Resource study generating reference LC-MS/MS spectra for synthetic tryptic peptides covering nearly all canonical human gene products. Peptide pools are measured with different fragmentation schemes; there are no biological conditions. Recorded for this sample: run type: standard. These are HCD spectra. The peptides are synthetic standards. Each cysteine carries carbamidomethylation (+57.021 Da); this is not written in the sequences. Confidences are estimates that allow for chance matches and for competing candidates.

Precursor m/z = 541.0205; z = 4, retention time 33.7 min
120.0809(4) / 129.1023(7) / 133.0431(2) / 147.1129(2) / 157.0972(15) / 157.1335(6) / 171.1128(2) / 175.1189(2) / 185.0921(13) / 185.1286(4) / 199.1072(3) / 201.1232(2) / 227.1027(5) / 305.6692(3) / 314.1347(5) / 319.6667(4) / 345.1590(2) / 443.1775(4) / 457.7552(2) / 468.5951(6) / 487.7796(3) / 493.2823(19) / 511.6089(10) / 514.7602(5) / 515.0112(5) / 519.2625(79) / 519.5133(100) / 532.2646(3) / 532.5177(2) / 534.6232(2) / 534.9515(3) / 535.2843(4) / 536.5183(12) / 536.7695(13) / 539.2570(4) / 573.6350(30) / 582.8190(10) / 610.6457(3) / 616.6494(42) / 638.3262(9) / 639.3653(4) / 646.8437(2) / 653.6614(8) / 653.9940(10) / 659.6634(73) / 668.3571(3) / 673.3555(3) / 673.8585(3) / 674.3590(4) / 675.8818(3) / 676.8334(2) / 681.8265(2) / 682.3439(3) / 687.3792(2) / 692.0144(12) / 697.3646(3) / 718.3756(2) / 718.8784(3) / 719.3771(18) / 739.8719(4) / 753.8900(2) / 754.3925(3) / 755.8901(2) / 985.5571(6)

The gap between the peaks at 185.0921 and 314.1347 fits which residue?
Between the peaks lies a gap of 129.0426, matching glutamate (E), for which the residue mass is 129.0426.

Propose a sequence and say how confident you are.
* SPEEWECLRPAQRALYR	confident, 99%

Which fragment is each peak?
C(cam) immonium = 133.0431, a2 = 157.0972, y1 = 175.1189, b2 = 185.0921, b3 = 314.1347, b4 = 443.1775, y11^3 = 468.5951, y8^2 = 487.7796, y12^3 = 511.6089, y16^4 = 519.2625, y16^4 iso1 = 519.5133, precursor-H2O^4 = 536.5183, precursor-NH3^4 = 536.7695, y13^3 = 573.6350, y14^3 = 616.6494, y15^3 = 659.6634, y16^3 = 692.0144